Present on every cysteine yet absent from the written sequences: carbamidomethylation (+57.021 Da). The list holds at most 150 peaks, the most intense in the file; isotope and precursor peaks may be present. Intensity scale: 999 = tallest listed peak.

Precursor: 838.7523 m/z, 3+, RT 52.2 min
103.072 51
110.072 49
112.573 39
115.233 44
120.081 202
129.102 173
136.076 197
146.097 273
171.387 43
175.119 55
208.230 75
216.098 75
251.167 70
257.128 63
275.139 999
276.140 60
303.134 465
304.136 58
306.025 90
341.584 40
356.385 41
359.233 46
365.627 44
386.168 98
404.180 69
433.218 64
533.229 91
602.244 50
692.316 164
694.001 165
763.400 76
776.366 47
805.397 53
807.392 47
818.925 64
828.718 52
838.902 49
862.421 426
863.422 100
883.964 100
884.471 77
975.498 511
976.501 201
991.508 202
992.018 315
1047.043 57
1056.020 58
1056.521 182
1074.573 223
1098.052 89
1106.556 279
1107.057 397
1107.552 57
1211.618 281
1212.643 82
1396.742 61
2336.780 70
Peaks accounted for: 175.119 y1+; 433.218 y4+; 692.316 y6+; 805.397 y7+; 862.421 y8+; 975.498 y9+; 1074.573 y10+; 1211.618 y11+; 1396.742 y13+; 763.400 y14++; 883.964 y16++; 991.508 y18++; 1056.020 y19++; 1106.556 y20++; 303.134 b2+; 404.180 b3+; 533.229 b4+; 818.925 y15-NH3++; 1047.043 y19-H2O++; 1098.052 y20-NH3++; 386.168 b3-H2O+; 602.244 b5-H2O+; 275.139 a2+; 216.098 internal-SQ; 110.072 immonium H; 120.081 immonium F; 276.140 a2+ 13C; 304.136 b2+ 13C; 863.422 y8+ 13C; 884.471 y16++ 13C; 976.501 y9+ 13C; 992.018 y18++ 13C; 1107.057 y20++ 13C; 1107.552 y20++ 13C2
Peptide candidates:
* (+26.02)-EFTESQLQEGKHVIGLQMGSNR - very likely
Explained intensity: 76%; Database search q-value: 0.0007; Organism: Homo sapiens; Order not fixed by the main ion series: E1-F2, S5-Q6, L7-Q8, G10-K11, Q17-M18, G19-N21

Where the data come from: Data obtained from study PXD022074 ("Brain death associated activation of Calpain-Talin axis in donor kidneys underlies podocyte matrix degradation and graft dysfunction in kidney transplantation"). This one is from Homo sapiens. The study asks whether proteolytic degradation of podocyte cytoskeletal proteins in kidneys donated after brain death relates to post-transplant graft dysfunction. Pooled donor kidney biopsies from suboptimal and good outcome groups were separated by SDS-PAGE, and gel lanes were cut into slices for protein topography and migration analysis (PROTOMAP). Each pool was run in two aliquot lanes. Biopsies homogenised in RIPA with inhibitors; pools of five per outcome separated by SDS-PAGE, lanes cut into horizontal slices, in-gel reduction, alkylation and trypsin digestion; nano-UHPLC-MS/MS on Q Exactive HF, label-free. Experimental condition: run type: fraction series; material: kidney cortex biopsy, pooled; fraction: gel slice 20. enzyme=trypsin. Data were collected on Q Exactive HF.